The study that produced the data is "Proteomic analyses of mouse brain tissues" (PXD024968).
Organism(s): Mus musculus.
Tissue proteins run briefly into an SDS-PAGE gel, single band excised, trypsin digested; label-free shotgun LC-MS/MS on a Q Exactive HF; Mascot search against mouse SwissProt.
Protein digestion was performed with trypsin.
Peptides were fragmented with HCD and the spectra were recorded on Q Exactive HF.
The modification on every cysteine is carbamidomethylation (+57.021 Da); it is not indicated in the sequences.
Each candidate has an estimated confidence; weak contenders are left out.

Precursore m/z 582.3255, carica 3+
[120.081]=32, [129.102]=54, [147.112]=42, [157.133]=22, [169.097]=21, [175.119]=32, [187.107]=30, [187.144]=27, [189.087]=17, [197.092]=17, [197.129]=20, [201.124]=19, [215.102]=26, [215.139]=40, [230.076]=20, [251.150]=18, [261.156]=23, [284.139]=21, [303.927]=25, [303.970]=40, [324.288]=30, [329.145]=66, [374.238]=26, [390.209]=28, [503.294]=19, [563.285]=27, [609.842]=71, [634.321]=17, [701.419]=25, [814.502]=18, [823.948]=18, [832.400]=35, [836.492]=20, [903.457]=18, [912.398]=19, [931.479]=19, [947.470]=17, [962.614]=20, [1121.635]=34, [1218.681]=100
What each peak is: nothing assigned
Potential peptides: unknown
Measured neutral mass: 1743.955 Da